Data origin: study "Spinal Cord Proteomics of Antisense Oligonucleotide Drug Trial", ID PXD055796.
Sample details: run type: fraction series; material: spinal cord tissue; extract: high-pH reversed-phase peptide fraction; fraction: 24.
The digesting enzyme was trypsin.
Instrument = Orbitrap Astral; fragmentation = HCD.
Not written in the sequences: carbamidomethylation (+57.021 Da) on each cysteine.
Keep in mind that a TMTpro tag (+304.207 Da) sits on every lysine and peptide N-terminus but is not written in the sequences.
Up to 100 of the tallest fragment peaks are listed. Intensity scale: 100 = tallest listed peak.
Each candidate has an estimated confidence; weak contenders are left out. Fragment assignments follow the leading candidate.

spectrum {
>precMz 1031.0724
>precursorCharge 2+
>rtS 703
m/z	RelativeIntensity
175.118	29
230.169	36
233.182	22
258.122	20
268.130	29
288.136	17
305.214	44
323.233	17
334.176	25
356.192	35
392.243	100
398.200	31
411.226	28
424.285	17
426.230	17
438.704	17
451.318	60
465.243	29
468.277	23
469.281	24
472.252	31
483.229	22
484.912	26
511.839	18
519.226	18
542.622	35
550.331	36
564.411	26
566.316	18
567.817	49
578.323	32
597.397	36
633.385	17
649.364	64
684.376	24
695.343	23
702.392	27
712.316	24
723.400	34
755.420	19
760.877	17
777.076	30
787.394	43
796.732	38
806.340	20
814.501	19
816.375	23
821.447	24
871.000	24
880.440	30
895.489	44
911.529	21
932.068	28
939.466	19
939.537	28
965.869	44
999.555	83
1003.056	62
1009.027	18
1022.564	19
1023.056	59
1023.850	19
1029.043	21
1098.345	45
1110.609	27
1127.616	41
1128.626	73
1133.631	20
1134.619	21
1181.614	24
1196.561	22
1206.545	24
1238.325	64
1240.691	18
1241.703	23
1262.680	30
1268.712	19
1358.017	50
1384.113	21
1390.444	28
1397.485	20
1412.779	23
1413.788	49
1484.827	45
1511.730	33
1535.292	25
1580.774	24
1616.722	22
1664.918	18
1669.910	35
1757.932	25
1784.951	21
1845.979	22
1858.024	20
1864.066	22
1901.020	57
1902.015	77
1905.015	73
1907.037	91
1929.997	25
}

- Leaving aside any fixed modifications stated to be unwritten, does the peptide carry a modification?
  Negative.

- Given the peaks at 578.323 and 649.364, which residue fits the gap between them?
  The gap equals 71.041 and corresponds to alanine (A), which has a residue mass of 71.037.

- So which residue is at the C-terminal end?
  Arginine, i.e. R.

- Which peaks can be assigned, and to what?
  - y1, 175.118
- y9, 999.555
- y10, 1127.616
- y11, 1240.691
- y13, 1412.779
- y15, 1669.910
- b1, 392.243
- b2, 578.323
- b3, 649.364
- b5, 821.447
- b8, 1133.631
- y3-NH3, 356.192
- y4-NH3, 469.281
- y6-NH3, 684.376
- y10-NH3, 1110.609
- a2, 550.331
- prec-NH3++, 1022.564
- tag ion, 305.214
- y11 isotope, 1241.703

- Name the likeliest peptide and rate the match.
  SWATAIQAQVNTLTPR
Chance of being right: 99%